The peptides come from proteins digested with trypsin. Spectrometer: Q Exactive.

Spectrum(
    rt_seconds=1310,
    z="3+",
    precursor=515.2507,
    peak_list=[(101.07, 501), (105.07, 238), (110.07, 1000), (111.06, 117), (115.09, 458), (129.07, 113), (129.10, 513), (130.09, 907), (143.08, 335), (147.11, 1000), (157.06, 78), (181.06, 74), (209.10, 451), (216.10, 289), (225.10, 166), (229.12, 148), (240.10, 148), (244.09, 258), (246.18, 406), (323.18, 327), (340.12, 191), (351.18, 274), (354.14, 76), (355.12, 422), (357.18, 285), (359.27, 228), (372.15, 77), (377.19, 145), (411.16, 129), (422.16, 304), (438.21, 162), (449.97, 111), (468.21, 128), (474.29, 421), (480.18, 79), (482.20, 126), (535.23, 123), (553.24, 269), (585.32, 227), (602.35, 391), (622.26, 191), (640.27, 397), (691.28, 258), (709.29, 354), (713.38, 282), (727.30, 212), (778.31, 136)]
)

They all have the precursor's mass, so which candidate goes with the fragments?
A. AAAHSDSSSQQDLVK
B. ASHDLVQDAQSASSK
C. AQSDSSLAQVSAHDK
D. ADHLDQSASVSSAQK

AAAHSDSSSQQDLVK, listed as A. Matching the b and y ions to the spectrum gives 11 for A, 2 for B, 1 for C and 1 for D.

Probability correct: 99%
Peaks accounted for: 101.07: imm. Q, 110.07: imm. H, 115.09: a2, 129.10: y1-H2O, 130.09: y1-NH3, 143.08: b2, 147.11: y1, 209.10: internal-AH, 216.10: internal-SQ, 225.10: internal-HS, 229.12: internal-DL, 244.09: internal-QD, 246.18: y2, 323.18: a4, 340.12: internal-HSD, 351.18: b4, 357.18: internal-QDL, 359.27: y3, 372.15: internal-QQD, 411.16: internal-AHSD, 438.21: b5, 474.29: y4, 535.23: b6-H2O, 553.24: b6, 585.32: y5-NH3, 602.35: y5, 622.26: b7-H2O, 640.27: b7, 709.29: b8-H2O, 713.38: y6-NH3, 727.30: b8